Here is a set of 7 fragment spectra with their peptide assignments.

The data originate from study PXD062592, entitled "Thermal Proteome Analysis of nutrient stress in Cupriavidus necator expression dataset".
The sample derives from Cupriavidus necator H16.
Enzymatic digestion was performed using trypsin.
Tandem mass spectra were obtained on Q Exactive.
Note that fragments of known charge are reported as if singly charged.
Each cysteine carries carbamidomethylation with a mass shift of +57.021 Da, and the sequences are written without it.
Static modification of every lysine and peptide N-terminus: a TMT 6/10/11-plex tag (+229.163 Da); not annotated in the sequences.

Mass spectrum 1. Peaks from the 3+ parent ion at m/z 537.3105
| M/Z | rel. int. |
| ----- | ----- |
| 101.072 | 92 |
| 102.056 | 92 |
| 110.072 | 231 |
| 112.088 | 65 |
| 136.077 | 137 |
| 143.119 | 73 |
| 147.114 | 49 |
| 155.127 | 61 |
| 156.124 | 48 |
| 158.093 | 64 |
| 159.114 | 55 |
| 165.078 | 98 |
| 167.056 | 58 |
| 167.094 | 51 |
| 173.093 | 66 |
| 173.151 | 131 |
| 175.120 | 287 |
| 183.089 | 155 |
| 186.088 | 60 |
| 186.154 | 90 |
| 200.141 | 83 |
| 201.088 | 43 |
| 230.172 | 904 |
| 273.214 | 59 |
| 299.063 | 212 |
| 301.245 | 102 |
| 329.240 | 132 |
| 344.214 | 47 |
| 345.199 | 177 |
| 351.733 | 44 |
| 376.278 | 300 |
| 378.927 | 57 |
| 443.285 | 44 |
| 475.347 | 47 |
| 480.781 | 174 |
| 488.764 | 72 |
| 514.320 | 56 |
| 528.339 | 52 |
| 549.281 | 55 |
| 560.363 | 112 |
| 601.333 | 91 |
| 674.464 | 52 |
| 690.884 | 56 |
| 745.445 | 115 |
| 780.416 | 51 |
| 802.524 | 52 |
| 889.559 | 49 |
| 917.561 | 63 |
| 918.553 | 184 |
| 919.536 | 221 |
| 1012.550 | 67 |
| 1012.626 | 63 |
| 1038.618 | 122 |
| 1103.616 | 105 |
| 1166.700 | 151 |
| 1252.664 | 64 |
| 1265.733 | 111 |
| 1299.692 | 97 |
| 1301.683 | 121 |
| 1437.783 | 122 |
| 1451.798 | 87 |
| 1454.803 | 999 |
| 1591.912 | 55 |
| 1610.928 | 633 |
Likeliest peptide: DKQSGEMK (strong, 90%)
Mods: only the fixed ones; Formula: C60[13C]12H123N14[15N]3O21S; Explained intensity: 23%; Stretches of unproven order: S4-E6
Annotated peaks: 101.072 immonium Q; 102.056 immonium E; 230.172 cleaved tag; 345.199 b1; 351.733 b2^2+; 376.278 y1; 674.464 a2; 780.416 y5; 802.524 a3; 1103.616 b6; 1265.733 y7

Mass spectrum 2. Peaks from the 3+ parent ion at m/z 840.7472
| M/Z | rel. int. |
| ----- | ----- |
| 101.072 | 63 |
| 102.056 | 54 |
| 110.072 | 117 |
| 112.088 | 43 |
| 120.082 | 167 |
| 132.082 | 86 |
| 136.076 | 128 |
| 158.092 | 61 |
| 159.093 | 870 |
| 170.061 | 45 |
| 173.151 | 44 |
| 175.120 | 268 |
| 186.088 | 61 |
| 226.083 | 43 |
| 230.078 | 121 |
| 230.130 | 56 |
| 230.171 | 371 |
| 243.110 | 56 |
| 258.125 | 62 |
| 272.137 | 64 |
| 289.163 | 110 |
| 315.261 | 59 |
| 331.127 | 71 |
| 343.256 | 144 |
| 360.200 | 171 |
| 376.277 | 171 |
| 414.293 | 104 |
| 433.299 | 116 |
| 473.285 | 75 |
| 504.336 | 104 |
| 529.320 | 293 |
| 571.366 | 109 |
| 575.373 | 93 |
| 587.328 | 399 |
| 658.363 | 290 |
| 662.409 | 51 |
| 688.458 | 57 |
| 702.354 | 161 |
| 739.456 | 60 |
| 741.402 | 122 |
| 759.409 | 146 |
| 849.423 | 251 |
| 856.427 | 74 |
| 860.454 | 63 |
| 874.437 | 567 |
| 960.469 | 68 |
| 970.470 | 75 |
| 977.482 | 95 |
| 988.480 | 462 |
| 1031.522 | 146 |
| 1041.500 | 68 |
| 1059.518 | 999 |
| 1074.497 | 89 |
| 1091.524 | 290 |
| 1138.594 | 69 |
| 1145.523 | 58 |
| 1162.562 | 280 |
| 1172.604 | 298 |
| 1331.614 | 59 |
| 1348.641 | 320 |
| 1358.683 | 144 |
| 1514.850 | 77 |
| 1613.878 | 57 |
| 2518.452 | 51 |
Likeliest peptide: LADETDNAIWANQFDNLANR (very strong, 99%)
Mods: only the fixed ones; Formula: C106[13C]4H167N30[15N]O37; Explained intensity: 84%; Stretches of unproven order: none
Annotated peaks: 101.072 immonium Q; 102.056 immonium E; 112.088 immonium R-17; 120.082 immonium F; 158.092 y1-17; 159.093 immonium W; 175.120 y1; 186.088 int NA; 230.078 int DN; 230.130 int WA-28; 230.171 cleaved tag; 243.110 int NQ; 258.125 int WA; 272.137 y2-17; 289.163 y2; 315.261 a1; 331.127 int TDN; 343.256 b1; 360.200 y3; 414.293 b2; 473.285 y4; 529.320 b3; 587.328 y5; 658.363 b4; 702.354 y6; 741.402 b5-18; 759.409 b5; 849.423 y7; 856.427 b6-18; 874.437 b6; 970.470 b7-18; 977.482 y8; 988.480 b7; 1031.522 a8; 1041.500 b8-18; 1059.518 b8; 1074.497 y9-17; 1091.524 y9; 1162.562 y10; 1172.604 b9; 1331.614 y11-17; 1348.641 y11; 1358.683 b10

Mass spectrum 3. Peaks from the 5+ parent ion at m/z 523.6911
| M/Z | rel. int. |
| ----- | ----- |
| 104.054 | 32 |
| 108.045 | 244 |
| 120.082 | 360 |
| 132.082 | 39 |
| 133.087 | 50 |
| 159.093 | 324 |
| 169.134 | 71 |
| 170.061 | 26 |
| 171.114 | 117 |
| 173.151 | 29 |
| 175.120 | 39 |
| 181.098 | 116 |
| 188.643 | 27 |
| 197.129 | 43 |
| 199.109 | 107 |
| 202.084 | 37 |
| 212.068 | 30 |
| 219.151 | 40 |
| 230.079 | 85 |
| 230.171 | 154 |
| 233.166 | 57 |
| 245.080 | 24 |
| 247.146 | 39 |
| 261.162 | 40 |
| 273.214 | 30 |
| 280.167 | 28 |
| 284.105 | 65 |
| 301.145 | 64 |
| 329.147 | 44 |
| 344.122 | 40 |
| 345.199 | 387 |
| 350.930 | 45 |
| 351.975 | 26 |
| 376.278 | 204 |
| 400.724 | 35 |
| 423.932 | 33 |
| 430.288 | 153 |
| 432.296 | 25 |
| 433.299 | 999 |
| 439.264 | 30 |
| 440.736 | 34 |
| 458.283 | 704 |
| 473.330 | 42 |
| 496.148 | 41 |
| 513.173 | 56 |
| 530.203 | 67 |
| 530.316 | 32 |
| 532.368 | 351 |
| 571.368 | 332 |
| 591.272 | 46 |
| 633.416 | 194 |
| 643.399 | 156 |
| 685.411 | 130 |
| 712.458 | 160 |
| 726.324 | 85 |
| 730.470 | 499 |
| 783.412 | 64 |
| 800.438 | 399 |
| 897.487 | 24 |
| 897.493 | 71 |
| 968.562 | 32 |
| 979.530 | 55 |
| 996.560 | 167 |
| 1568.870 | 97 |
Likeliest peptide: DLINDPVWNNDVFLPTVGK (very strong, 99%)
Mods: only the fixed ones; Formula: C115[13C]8H190N26[15N]2O34; Explained intensity: 82%; Stretches of unproven order: W8-L14
Annotated peaks: 120.082 immonium F; 159.093 immonium W; 169.134 int PV-28; 171.114 int PT-28; 181.098 int PT-18; 188.643 y1^2+; 197.129 int PV; 199.109 int PT; 202.084 int ND-28; 219.151 int VF-28; 230.079 int ND; 230.171 cleaved tag; 233.166 int FL-28; 247.146 int VF; 261.162 int FL; 329.147 int NDV; 344.122 int NND; 345.199 b1; 376.278 y1; 430.288 a2; 433.299 y2; 458.283 b2; 530.203 int WNND; 532.368 y3; 571.368 b3; 633.416 y4; 685.411 b4; 712.458 y5-18; 726.324 int PVWNND; 730.470 y5; 783.412 b5-17; 800.438 b5; 897.487 b6; 968.562 a7; 979.530 b7-17; 996.560 b7

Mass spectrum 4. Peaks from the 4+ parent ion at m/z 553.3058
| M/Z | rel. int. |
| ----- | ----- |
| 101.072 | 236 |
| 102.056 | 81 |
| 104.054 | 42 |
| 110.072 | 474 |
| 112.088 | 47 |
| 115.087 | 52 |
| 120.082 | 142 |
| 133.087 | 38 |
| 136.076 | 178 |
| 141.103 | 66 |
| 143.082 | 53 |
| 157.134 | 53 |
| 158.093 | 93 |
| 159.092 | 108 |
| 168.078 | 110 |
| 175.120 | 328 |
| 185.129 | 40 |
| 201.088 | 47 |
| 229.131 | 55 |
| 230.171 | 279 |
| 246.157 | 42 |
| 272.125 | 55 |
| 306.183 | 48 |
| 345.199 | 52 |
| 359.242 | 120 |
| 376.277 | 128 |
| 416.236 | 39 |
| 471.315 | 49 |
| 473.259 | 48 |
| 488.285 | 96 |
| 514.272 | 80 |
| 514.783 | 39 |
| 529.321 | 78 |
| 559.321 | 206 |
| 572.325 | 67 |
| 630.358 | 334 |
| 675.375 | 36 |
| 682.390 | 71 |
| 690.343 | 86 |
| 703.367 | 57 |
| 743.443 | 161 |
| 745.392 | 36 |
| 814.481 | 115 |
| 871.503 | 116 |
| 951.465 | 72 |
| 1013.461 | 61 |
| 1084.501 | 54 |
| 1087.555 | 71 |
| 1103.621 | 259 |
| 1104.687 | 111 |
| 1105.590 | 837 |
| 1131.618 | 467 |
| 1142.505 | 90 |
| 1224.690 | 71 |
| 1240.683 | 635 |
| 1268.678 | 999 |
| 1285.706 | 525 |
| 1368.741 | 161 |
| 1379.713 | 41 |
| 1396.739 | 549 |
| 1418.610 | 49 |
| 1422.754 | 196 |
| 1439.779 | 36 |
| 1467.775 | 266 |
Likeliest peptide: DAIWRPYHQALAAELAR (very strong, 99%)
Mods: only the fixed ones; Formula: C98[13C]4H157N28[15N]O26; Explained intensity: 68%; Stretches of unproven order: W4-R5, P6-Y7
Annotated peaks: 101.072 immonium Q; 102.056 immonium E; 110.072 immonium H; 112.088 immonium R-17; 115.087 int AA-28; 136.076 immonium Y; 143.082 int AA; 157.134 int AI-28; 158.093 y1-17; 159.092 immonium W; 175.120 y1; 185.129 int AI; 201.088 int AE; 229.131 y2-17; 230.171 cleaved tag; 246.157 y2; 272.125 int AAE; 345.199 b1; 359.242 y3; 416.236 b2; 488.285 y4; 529.321 b3; 559.321 y5; 630.358 y6; 743.443 y7; 814.481 y8; 871.503 b5; 1103.621 a7; 1131.618 b7; 1240.683 a8; 1268.678 b8; 1368.741 a9; 1379.713 b9-17; 1396.739 b9; 1439.779 a10; 1467.775 b10

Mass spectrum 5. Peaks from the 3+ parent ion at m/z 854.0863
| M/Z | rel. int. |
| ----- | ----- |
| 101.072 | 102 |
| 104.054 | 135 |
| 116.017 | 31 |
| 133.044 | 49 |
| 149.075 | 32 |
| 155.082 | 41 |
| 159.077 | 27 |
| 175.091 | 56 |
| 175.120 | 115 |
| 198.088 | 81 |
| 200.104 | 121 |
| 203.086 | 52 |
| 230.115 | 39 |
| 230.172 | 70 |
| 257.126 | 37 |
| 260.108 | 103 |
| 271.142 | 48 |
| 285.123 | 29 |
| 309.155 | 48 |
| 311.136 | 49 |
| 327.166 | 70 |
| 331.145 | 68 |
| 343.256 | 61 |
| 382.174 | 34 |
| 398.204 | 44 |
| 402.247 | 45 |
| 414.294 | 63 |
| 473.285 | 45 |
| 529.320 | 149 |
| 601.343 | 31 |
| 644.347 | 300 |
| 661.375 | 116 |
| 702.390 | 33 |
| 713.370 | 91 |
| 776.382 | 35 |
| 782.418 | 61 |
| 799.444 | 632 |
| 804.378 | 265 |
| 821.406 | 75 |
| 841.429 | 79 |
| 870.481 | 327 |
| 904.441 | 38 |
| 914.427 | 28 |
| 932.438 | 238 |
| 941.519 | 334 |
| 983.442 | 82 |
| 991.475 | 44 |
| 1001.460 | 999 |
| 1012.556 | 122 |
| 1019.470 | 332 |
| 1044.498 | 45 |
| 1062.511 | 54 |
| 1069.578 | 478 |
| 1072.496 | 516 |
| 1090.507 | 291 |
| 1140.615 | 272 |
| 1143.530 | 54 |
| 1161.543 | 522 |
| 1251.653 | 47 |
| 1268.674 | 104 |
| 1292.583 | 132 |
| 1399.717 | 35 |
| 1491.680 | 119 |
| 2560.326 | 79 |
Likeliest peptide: LADDCQSAAMQAGAAAPTQAGGLR (very strong, 99%)
Mods: only the fixed ones; Formula: C101[13C]4H175N32[15N]O37S2; Explained intensity: 90%; Stretches of unproven order: G21-L23
Annotated peaks: 101.072 immonium Q; 104.054 immonium M; 133.044 immonium C(cam); 159.077 int SA; 175.091 int AM-28; 175.120 y1; 200.104 int QA; 203.086 int AM; 230.115 int TQ; 230.172 cleaved tag; 257.126 int QAG; 260.108 int MQ; 271.142 int AGAA; 309.155 int PTQ-18; 327.166 int PTQ; 331.145 int AMQ; 343.256 b1; 398.204 int APTQ; 402.247 y4; 414.294 b2; 473.285 y5; 529.320 b3; 601.343 y6; 644.347 b4; 702.390 y7; 776.382 a5; 782.418 y8-17; 799.444 y8; 804.378 b5; 870.481 y9; 904.441 a6; 914.427 b6-18; 932.438 b6; 941.519 y10; 991.475 a7; 1001.460 b7-18; 1012.556 y11; 1019.470 b7; 1062.511 a8; 1069.578 y12; 1072.496 b8-18; 1090.507 b8; 1140.615 y13; 1143.530 b9-18; 1161.543 b9; 1251.653 y14-17; 1268.674 y14; 1292.583 b10; 1399.717 y15; 1491.680 b12

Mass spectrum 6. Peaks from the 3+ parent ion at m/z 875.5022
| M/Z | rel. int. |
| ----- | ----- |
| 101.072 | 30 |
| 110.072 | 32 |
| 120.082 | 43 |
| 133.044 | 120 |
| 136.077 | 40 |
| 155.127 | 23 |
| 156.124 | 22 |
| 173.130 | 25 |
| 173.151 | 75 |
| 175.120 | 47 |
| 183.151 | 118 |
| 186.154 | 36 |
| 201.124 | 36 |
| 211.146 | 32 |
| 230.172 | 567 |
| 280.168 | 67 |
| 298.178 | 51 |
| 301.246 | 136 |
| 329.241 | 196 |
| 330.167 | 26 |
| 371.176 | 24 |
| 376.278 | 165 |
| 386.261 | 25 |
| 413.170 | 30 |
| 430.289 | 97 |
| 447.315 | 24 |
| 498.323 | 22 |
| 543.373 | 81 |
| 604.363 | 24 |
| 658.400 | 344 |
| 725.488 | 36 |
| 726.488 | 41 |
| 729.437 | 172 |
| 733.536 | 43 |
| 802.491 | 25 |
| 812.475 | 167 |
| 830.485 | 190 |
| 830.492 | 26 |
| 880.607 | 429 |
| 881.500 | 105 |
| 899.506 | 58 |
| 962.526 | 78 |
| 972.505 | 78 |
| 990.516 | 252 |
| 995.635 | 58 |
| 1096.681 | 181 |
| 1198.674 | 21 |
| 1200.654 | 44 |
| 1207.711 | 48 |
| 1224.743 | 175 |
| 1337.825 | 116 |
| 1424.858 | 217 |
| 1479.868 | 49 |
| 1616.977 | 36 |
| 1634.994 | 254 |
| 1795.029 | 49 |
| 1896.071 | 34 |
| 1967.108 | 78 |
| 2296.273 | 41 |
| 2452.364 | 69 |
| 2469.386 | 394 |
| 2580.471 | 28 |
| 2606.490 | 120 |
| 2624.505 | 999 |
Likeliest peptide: VTLDATCPISLQTDFKK (very strong, 99%)
Mods: only the fixed ones; Formula: C109[13C]12H201N24[15N]3O34S; Explained intensity: 82%; Stretches of unproven order: P8-I9
Annotated peaks: 101.072 immonium Q; 120.082 immonium F; 133.044 immonium C(cam); 173.130 int IS-28; 183.151 int PI-28; 201.124 int IS; 211.146 int PI; 230.172 cleaved tag; 280.168 int PIS-18; 298.178 int PIS; 301.246 a1; 329.241 b1; 330.167 int TLD; 371.176 int CPI; 376.278 y1; 430.289 b2; 498.323 y4^2+; 543.373 b3; 604.363 y6-17^2+; 658.400 b4; 729.437 b5; 733.536 y2; 802.491 a6; 812.475 b6-18; 830.485 b6; 880.607 y3; 962.526 a7; 972.505 b7-18; 990.516 b7; 995.635 y4; 1096.681 y5; 1200.654 b9; 1207.711 y6-17; 1224.743 y6; 1337.825 y7; 1424.858 y8; 1616.977 y10-18; 1634.994 y10; 1795.029 y11; 1896.071 y12; 1967.108 y13; 2296.273 y16; 2624.505 precursor

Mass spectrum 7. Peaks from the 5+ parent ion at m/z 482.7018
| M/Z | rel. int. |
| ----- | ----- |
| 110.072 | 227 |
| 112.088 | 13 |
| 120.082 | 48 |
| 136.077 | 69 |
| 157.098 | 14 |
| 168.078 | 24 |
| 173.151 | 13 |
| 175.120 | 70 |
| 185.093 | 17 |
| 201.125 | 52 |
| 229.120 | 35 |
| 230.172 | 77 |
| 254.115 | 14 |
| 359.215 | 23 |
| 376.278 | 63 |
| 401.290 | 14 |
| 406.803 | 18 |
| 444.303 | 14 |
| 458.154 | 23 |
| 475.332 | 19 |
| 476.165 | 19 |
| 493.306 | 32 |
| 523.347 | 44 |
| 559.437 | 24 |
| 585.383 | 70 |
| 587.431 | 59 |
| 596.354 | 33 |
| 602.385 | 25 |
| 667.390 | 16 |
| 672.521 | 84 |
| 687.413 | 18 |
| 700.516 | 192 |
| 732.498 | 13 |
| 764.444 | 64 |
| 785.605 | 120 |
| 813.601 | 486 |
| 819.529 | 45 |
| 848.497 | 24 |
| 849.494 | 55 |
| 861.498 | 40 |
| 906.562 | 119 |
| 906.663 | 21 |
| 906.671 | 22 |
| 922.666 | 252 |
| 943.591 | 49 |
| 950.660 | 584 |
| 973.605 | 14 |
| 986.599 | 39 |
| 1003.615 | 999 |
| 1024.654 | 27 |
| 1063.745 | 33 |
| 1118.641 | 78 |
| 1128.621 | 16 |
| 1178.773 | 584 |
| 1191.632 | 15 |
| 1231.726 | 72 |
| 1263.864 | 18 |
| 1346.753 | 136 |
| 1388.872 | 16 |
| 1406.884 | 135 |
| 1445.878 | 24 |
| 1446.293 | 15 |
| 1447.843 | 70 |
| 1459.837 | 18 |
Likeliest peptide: KIIHIDIDPSSISKR (very strong, 99%)
Mods: only the fixed ones; Formula: C100[13C]12H192N25[15N]3O29; Explained intensity: 81%; Stretches of unproven order: I12-K14
Annotated peaks: 110.072 immonium H; 112.088 immonium R-17; 157.098 int PS-28; 175.120 y1; 185.093 int PS; 201.125 int SI; 229.120 int ID; 230.172 cleaved tag; 493.306 y7-18^2+; 559.437 a1; 587.431 b1; 602.385 y3-17; 672.521 a2; 700.516 b2; 732.498 y4; 785.605 a3; 813.601 b3; 819.529 y5; 906.562 y6; 922.666 a4; 950.660 b4; 1003.615 y7; 1063.745 b5; 1118.641 y8; 1178.773 b6; 1231.726 y9; 1346.753 y10; 1388.872 b8-18; 1406.884 b8; 1459.837 y11